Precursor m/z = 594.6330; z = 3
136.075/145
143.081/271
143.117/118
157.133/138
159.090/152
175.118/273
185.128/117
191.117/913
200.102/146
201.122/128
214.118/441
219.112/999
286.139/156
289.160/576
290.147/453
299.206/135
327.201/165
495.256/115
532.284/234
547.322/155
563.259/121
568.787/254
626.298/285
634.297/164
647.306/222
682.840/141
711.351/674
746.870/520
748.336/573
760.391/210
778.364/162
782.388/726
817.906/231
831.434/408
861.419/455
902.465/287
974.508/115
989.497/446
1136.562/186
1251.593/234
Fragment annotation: y1 +R = 175.12 | y2 +N = 289.16 | y4 +KD = 532.28 | y5 +D = 647.31 | y6 +L = 760.39 | y7 +A = 831.43 | y8 +A = 902.47 | y9 +S = 989.50 | y9++ = 495.26 | y10 +F = 1136.56 | y10++ = 568.79 | y11 +D = 1251.59 | y11++ = 626.30 | y12++ +L = 682.84 | y13++ +G = 711.35 | y14++ +A = 746.87 | y15++ +A = 782.39 | y16++ +A = 817.91 | b2 +FA = 219.11 | b3 +A = 290.15 | a2 = 191.12 | int. AA = 143.08 | int. AL-CO = 157.13 | int. AL = 185.13 | int. AAG = 200.10 | int. AAA = 214.12 | int. GLD = 286.14
Top hit: FAAAGLDFSAALDKDNR (0.99)
Modifications: none; Formula: C78H120N22O26; Monoisotopic mass: 1780.8744 Da; Error: +1.5 ppm; Share of listed intensity explained: 79%; Bond coverage: 15 of 16; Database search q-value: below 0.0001; Residues whose order the peaks leave open: K14-D15

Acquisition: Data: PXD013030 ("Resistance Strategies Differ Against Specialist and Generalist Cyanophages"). Sample conditions: organism: Synechococcus; treatment: cyanophage infection. The sample was digested using trypsin. Spectra were acquired by HCD fragmentation; the instrument was Q Exactive.